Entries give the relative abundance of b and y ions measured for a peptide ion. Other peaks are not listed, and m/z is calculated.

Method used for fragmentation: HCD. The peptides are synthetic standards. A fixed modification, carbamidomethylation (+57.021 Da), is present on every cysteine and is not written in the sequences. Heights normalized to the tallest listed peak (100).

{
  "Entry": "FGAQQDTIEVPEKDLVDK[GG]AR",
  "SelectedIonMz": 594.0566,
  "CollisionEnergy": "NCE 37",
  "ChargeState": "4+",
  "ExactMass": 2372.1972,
  "peakList": {"175.12": [12, "y1"], "205.10": [14, "b2"], "246.16": [9, "y2"], "276.13": [9, "b3"], "302.16": [2, "y4++"], "404.19": [14, "b4"], "428.90": [6, "y10+++"], "488.29": [29, "y3"], "529.80": [29, "y8++"], "532.25": [8, "b5"], "594.32": [9, "y9++"], "603.32": [59, "y4"], "642.85": [100, "y10++"], "647.28": [12, "b6"], "692.38": [14, "y11++"], "702.39": [35, "y5"], "748.33": [17, "b7"], "756.90": [4, "y12++"], "813.45": [2, "y13++"], "815.47": [28, "y6"], "861.41": [6, "b8"], "863.97": [1, "y14++"], "930.50": [46, "y7"], "990.45": [4, "b9"], "1058.60": [19, "y8"], "1187.64": [10, "y9"], "1284.69": [18, "y10"]}
}

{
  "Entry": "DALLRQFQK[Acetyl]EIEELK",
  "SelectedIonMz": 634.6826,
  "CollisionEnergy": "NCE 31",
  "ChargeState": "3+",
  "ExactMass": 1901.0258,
  "peakList": {"147.11": [13, "y1"], "187.07": [33, "b2"], "260.20": [22, "y2"], "300.16": [24, "b3"], "389.24": [9, "y3"], "413.24": [3, "b4"], "422.74": [2, "b7++"], "465.76": [5, "y7++"], "486.77": [3, "b8++"], "518.28": [17, "y4"], "529.79": [1, "y8++"], "569.34": [8, "b5"], "571.82": [7, "b9++"], "603.32": [1, "y9++"], "631.37": [24, "y5"], "636.34": [3, "b10++"], "697.40": [13, "b6"], "745.40": [48, "y11++"], "760.41": [32, "y6"], "801.95": [100, "y12++"], "844.47": [14, "b7"], "858.49": [71, "y13++"], "894.01": [1, "y14++"], "930.51": [32, "y7"], "972.53": [21, "b8"], "1058.57": [5, "y8"], "1142.63": [2, "b9"], "1205.64": [2, "y9"], "1271.67": [2, "b10"]}
}

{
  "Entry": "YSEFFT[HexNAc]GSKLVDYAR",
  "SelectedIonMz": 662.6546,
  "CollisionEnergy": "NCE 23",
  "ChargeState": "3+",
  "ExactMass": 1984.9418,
  "peakList": {"175.12": [11, "y1"], "251.10": [68, "b2"], "380.15": [21, "b3"], "409.22": [58, "y3"], "524.25": [8, "y4"], "527.21": [8, "b4"], "623.31": [11, "y5"], "730.38": [29, "y11++"], "736.40": [24, "y6"], "803.91": [47, "y12++"], "868.43": [100, "y13++"], "911.95": [58, "y14++"], "1008.55": [13, "y9"]}
}

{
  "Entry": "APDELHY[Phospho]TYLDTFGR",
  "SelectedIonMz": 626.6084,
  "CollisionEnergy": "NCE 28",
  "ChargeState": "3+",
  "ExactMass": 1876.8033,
  "peakList": {"169.10": [10, "b2"], "175.12": [7, "y1"], "232.14": [7, "y2"], "284.12": [3, "b3"], "379.21": [16, "y3"], "453.67": [3, "b7++"], "480.26": [43, "y4"], "504.20": [13, "b8++"], "585.73": [8, "b9++"], "595.28": [100, "y5"], "663.31": [3, "b6"], "676.79": [11, "y10++"], "699.78": [3, "b11++"], "708.37": [54, "y6"], "733.33": [9, "y11++"], "797.85": [7, "y12++"], "855.36": [62, "y13++"], "871.43": [22, "y7"], "903.89": [31, "y14++"], "906.34": [3, "b7"], "972.48": [15, "y8"], "1007.39": [10, "b8"], "1170.45": [16, "b9"], "1215.51": [10, "y9"]}
}

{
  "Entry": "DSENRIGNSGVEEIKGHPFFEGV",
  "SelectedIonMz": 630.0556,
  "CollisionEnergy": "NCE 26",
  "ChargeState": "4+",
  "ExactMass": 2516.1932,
  "peakList": {"118.09": [44, "y1"], "175.11": [37, "y2"], "203.07": [43, "b2"], "301.63": [11, "b5++"], "332.11": [5, "b3"], "358.17": [4, "b6++"], "386.68": [7, "b7++"], "445.21": [4, "y8++"], "451.22": [6, "y4"], "487.22": [7, "b9++"], "565.80": [8, "y10++"], "602.25": [12, "b5"], "689.67": [5, "b19+++"], "694.85": [6, "y12++"], "695.34": [33, "y6"], "729.37": [73, "y20+++"], "738.69": [10, "b20+++"], "772.39": [100, "y21+++"], "772.89": [52, "y14++"], "781.70": [21, "b21+++"], "800.71": [38, "b22+++"], "801.40": [38, "y22+++"], "816.41": [15, "y15++"], "873.43": [13, "y16++"], "901.94": [23, "y17++"], "911.94": [9, "b17++"], "1017.52": [8, "y9"]}
}

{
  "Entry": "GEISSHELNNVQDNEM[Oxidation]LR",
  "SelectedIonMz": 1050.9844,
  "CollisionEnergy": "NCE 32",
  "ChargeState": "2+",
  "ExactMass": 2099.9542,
  "peakList": {"175.12": [47, "y1"], "288.20": [17, "y2"], "435.24": [17, "y3"], "611.28": [49, "b6"], "678.32": [46, "y5"], "712.33": [31, "b13++"], "740.32": [100, "b7"], "793.35": [29, "y6"], "814.38": [28, "y13++"], "853.41": [39, "b8"], "921.41": [29, "y7"], "967.45": [22, "b9"], "1020.48": [22, "y8"], "1081.49": [24, "b10"], "1134.52": [24, "y9"], "1180.56": [22, "b11"], "1248.56": [46, "y10"], "1308.62": [15, "b12"], "1361.65": [46, "y11"], "1490.69": [24, "y12"]}
}

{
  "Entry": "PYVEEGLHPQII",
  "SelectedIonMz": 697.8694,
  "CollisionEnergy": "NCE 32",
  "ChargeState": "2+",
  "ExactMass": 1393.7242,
  "peakList": {"132.10": [4, "y1"], "245.19": [4, "y2"], "261.12": [100, "b2"], "360.19": [26, "b3"], "373.24": [2, "y3"], "463.22": [5, "b8++"], "470.30": [38, "y4"], "489.23": [11, "b4"], "511.75": [2, "b9++"], "567.81": [2, "y10++"], "575.78": [24, "b10++"], "607.36": [11, "y5"], "632.32": [7, "b11++"], "675.30": [4, "b6"], "720.44": [2, "y6"], "777.46": [13, "y7"], "788.38": [6, "b7"], "906.50": [15, "y8"], "925.44": [17, "b8"], "1035.55": [34, "y9"], "1134.62": [48, "y10"], "1150.55": [3, "b10"], "1297.68": [23, "y11"]}
}

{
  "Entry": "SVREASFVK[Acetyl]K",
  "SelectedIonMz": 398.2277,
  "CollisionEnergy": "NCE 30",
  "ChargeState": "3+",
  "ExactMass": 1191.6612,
  "peakList": {"147.11": [22, "y1"], "159.11": [24, "y2++"], "187.11": [3, "b2"], "208.65": [1, "y3++"], "272.15": [2, "b5++"], "282.18": [7, "y4++"], "315.66": [2, "b6++"], "317.22": [100, "y2"], "343.21": [5, "b3"], "416.29": [47, "y3"], "472.25": [13, "b4"], "503.79": [19, "y8++"], "543.29": [24, "b5"], "553.32": [4, "y9++"], "563.36": [22, "y4"], "630.32": [29, "b6"], "650.39": [13, "y5"], "777.39": [10, "b7"]}
}